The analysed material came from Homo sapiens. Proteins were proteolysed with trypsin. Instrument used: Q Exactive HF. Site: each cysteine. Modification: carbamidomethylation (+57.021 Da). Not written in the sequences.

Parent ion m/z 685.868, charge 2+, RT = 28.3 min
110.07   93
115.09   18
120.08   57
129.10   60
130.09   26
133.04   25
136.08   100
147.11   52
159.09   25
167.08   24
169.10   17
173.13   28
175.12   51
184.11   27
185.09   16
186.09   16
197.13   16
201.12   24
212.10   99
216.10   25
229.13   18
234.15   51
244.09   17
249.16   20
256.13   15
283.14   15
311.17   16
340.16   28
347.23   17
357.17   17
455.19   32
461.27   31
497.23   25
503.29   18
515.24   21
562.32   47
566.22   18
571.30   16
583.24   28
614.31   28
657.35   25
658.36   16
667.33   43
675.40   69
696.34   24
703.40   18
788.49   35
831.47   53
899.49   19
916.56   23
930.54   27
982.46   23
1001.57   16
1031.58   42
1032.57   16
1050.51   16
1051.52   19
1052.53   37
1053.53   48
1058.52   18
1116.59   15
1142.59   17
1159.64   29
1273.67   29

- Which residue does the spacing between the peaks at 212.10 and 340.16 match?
  Here the gap is 128.06, a match for glutamine (Q) with its residue mass of 128.06.

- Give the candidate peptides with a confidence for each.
  - PNQDQILTNLSK: 0.99

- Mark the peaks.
  129.10 y1-H2O
130.09 y1-NH3
147.11 y1
184.11 a2
212.10 b2
234.15 y2
340.16 b3
347.23 y3
455.19 b4
461.27 y4
562.32 y5
566.22 b5-NH3
583.24 b5
675.40 y6
696.34 b6
788.49 y7
916.56 y8
1031.58 y9
1142.59 y10-NH3
1159.64 y10
1273.67 y11

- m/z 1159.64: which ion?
  You are looking at y10 at m/z 1159.64, which corresponds to the last 10 residues (QDQILTNLSK), charge 1+.

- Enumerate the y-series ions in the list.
  y1, y2, y3, y4, y5, y6, y7, y8, y9, y10 and y11.

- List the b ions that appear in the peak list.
  b2, b3, b4, b5 and b6.

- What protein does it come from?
  Procollagen C-endopeptidase enhancer 1 (PCOLCE, Q15113), residues 423 to 434.